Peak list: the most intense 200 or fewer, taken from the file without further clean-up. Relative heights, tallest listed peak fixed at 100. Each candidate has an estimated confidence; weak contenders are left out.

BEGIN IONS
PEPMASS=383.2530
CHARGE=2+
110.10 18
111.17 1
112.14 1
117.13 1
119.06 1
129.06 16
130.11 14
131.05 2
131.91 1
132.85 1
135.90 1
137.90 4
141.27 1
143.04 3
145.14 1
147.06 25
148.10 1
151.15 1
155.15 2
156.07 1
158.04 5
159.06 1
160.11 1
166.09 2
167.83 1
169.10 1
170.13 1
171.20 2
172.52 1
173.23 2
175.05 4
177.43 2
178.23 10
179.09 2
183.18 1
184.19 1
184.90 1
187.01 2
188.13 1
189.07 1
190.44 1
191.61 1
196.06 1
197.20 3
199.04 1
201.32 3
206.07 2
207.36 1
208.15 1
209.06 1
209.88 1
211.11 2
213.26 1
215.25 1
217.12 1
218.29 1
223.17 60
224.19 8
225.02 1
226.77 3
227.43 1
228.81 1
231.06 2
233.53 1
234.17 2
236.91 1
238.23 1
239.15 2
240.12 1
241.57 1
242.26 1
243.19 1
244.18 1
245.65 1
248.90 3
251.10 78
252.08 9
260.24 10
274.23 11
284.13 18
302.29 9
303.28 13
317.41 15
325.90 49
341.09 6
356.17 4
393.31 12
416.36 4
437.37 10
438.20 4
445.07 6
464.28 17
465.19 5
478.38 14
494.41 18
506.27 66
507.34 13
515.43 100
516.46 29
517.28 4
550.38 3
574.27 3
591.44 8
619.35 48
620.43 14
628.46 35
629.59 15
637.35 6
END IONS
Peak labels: 147.06 -> y1 +K, 260.24 -> y2 +I, 515.43 -> y5 +AAI, 628.46 -> y6 +I, 251.10 -> b2 +HI, 393.31 -> b4 +AA, 506.27 -> b5 +I, 619.35 -> b6 +I, 129.06 -> y1-H2O, 356.17 -> y3-NH3, 223.17 -> a2, 507.34 -> b5 13C, 516.46 -> y5 13C, 620.43 -> b6 13C, 629.59 -> y6 13C
Top candidate: HIAAIIK
Match confidence: highly likely, 95%
Modifications: none | Calculated mass: 764.4909 Da | Error: +0.8 ppm | Share of listed intensity explained: 59% | Backbone bonds with an ion: 5 of 6 | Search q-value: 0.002 | From protein: Uncharacterized HTH-type transcriptional regulator YsmB (ysmB, P97247) | Organism: Bacillus subtilis | Order not shown by the fragments: none

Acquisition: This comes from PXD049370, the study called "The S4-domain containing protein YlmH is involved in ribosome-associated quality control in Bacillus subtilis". The material is from Bacillus subtilis subsp. subtilis str. 168. Sample details: strain: 168; material: cells; medium: LB; extract: anti-FLAG affinity pull-down, in-gel tryptic digest. The digest was prepared with trypsin. These spectra were measured on Q Exactive Plus. MS2 resolution: low (0.5 m/z tolerance).